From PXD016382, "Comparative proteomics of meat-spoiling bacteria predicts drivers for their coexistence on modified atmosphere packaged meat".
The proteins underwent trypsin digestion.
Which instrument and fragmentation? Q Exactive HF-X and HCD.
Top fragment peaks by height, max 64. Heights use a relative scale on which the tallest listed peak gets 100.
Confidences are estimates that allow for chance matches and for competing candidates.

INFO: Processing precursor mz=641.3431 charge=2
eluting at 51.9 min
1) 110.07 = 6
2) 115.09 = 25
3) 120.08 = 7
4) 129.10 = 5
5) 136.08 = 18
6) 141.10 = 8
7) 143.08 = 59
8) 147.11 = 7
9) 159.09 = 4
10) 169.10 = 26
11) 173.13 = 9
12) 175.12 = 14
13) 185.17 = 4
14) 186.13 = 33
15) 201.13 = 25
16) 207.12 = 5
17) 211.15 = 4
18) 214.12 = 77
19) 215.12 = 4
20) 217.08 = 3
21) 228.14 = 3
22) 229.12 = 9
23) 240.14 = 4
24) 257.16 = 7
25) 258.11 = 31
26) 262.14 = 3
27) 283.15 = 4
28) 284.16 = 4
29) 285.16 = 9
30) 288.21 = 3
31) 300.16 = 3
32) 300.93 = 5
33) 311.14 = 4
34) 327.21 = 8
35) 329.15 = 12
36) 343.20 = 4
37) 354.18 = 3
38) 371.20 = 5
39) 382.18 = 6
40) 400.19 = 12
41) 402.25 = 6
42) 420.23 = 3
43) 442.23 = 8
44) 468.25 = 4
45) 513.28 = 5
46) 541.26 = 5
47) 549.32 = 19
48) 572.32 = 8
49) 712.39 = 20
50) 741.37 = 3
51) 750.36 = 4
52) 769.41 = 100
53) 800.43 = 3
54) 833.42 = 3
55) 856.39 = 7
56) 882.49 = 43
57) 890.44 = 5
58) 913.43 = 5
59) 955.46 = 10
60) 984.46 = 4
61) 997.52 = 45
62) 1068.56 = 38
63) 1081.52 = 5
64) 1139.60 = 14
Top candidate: AAAADLGYFNIR - confident, 99%
Molecular formula: C58H88N16O17
Theoretical neutral mass: 1280.6513 Da
Intensity explained: 77%
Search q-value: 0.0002
Source protein: Glucose 1-dehydrogenase (RAK27_07250, A0AAW9K847)
Position in protein: 162-173
Measured neutral mass: 1280.672 Da
Stretches of unproven order: none
Annotated peaks:
175.12	y1
288.21	y2
402.25	y3
549.32	y4
712.39	y5
769.41	y6
882.49	y7
997.52	y8
1068.56	y9
1139.60	y10
143.08	b2
214.12	b3
285.16	b4
400.19	b5
513.28	b6
382.18	b5-H2O
115.09	a2
186.13	a3
257.16	a4
201.13	internal DL-CO
228.14	internal NI
229.12	internal DL
258.11	internal AAD
300.16	internal ADL
329.15	internal AAAD
371.20	internal AADL
120.08	imm F
136.08	imm Y
215.12	b3 13C